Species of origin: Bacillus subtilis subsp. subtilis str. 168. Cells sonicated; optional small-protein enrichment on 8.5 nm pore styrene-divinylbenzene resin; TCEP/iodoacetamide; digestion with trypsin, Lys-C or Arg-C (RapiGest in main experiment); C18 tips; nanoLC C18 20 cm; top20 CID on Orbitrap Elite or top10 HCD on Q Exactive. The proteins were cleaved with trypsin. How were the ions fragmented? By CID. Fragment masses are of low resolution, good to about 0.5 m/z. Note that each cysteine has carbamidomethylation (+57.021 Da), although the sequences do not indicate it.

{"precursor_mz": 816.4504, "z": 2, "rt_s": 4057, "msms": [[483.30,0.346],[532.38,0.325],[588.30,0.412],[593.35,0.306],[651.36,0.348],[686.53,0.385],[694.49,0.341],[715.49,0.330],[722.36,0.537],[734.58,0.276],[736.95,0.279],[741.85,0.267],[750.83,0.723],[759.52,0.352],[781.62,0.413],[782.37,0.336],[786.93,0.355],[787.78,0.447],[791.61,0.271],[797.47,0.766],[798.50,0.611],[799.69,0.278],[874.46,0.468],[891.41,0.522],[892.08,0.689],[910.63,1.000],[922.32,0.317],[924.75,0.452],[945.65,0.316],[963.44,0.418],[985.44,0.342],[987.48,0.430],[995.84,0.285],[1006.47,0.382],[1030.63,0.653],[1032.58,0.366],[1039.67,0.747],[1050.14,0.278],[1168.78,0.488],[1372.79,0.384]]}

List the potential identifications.
* KIVLDDLIEEGFGAL, probability 0.99

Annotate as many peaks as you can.
910.63 b8; 797.47 b7; 1039.67 b9; 722.36 y7; 1168.78 b10; 1372.79 b12; 593.35 y6; 741.85 b14-H2O++

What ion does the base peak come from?
The peak at m/z 910.63 is b8: the first 8 residues (KIVLDDLI), charge 1+.